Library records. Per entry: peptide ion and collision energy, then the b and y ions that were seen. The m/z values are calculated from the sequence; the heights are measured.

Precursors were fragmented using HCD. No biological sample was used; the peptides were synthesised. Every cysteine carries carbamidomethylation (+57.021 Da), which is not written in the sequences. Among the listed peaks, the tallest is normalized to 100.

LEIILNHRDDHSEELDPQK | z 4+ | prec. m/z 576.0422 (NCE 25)
147.113	3 [y1+]
243.134	45 [b2+]
275.171	1 [y2+]
356.218	5 [b3+]
372.224	40 [y3+]
452.905	1 [b11+++]
469.302	1 [b4+]
473.230	1 [y8++]
481.916	1 [b12+++]
487.251	2 [y4+]
524.930	2 [b13+++]
535.913	1 [y13+++]
541.759	2 [y9++]
552.812	1 [b9++]
567.945	3 [b14+++]
573.928	3 [y14+++]
599.273	3 [y10++]
600.335	1 [y5+]
605.639	1 [b15+++]
610.325	1 [b10++]
611.622	12 [y15+++]
643.982	19 [b16+++]
649.317	27 [y16+++]
676.332	1 [b17+++]
678.855	3 [b11++]
687.012	100 [y17+++]
729.378	2 [y6+]
730.026	30 [y18+++]
786.892	1 [b13++]
803.366	1 [y13++]
851.413	1 [b14++]
858.420	1 [y7+]
860.388	1 [y14++]
907.955	1 [b15++]
916.930	3 [y15++]
945.452	1 [y8+]
965.469	2 [b16++]
1082.511	1 [y9+]

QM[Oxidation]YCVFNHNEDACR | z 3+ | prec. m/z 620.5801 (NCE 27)
175.119	4 [y1+]
276.101	9 [b2+]
335.150	2 [y2+]
406.187	19 [y3+]
439.165	12 [b3+]
451.183	31 [y7++]
508.204	25 [y8++]
521.214	14 [y4+]
581.738	67 [y9++]
631.273	60 [y10++]
650.256	17 [y5+]
698.264	3 [b5+]
711.288	69 [y11++]
764.299	41 [y6+]
792.820	100 [y12++]
866.337	8 [y13++]
901.358	18 [y7+]
1015.401	12 [y8+]
1162.469	7 [y9+]
1261.538	3 [y10+]

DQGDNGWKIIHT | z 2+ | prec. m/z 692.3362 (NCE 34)
120.066	8 [y1+]
244.093	59 [b2+]
257.124	100 [y2+]
301.114	13 [b3+]
370.208	15 [y3+]
416.141	6 [b4+]
427.748	2 [y7++]
483.293	12 [y4+]
484.769	5 [y8++]
507.736	1 [b9++]
542.283	2 [y9++]
570.793	10 [y10++]
587.206	5 [b6+]
611.388	13 [y5+]
632.807	5 [b11++]
634.823	3 [y11++]
773.285	4 [b7+]
797.467	3 [y6+]
854.488	5 [y7+]
901.380	3 [b8+]
968.531	5 [y8+]
1014.464	13 [b9+]
1083.558	2 [y9+]
1127.548	9 [b10+]
1140.580	11 [y10+]

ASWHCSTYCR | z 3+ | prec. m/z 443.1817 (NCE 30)
159.076	30 [b2+]
175.119	28 [y1+]
249.610	5 [y3++]
335.150	23 [y2+]
482.215	2 [b4+]
492.195	100 [y7++]
498.213	42 [y3+]
577.213	19 [b9++]
585.234	20 [y8++]
599.261	20 [y4+]
628.750	27 [y9++]
642.245	2 [b5+]
686.293	37 [y5+]
846.323	94 [y6+]
983.382	20 [y7+]

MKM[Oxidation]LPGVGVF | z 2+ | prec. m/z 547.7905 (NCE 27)
166.086	100 [y1+]
260.143	7 [b2+]
265.155	12 [y2+]
322.176	5 [y3+]
387.206	3 [b7++]
407.178	5 [b3+]
415.717	20 [b8++]
465.251	20 [b9++]
520.262	27 [b4+]
575.319	53 [y6+]
617.315	2 [b5+]
674.336	6 [b6+]
773.405	28 [b7+]
830.426	79 [b8+]
835.438	3 [y8+]
929.495	45 [b9+]
963.533	5 [y9+]

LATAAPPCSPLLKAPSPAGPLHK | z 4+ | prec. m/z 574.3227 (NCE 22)
147.113	3 [y1+]
276.169	3 [y5++]
311.687	7 [y6++]
360.214	35 [y7++]
452.256	6 [y9++]
475.957	54 [y14+++]
494.309	3 [y4+]
504.968	15 [y15+++]
525.303	63 [b6+]
551.330	10 [y5+]
551.822	6 [y11++]
558.312	3 [y16+++]
590.663	100 [y17+++]
608.364	12 [y12++]
622.367	7 [y6+]
664.906	9 [y13++]
696.389	10 [b14++]
713.432	100 [y14++]
719.420	8 [y7+]
756.948	34 [y15++]
782.387	8 [b8+]
788.432	18 [b16++]
806.452	3 [y8+]
836.958	7 [b17++]
836.964	7 [y16++]
869.419	11 [b9+]
885.490	15 [y17++]

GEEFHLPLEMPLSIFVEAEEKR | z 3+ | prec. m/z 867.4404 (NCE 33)
175.119	23 [y1+]
303.214	29 [y2+]
316.114	8 [b3+]
504.261	11 [y8++]
526.756	9 [b9++]
561.299	12 [y4+]
592.276	10 [b10++]
600.241	27 [b5+]
632.336	49 [y5+]
640.803	9 [b11++]
709.388	21 [y12++]
713.325	84 [b6+]
761.379	77 [y6+]
860.447	63 [y7+]
923.462	11 [b8+]
944.498	10 [y16++]
1007.516	100 [y8+]
1052.505	46 [b9+]
1120.600	28 [y9+]
1183.545	53 [b10+]
1207.625	42 [y20++]
1207.632	42 [y10+]
1320.716	13 [y11+]
1417.769	34 [y12+]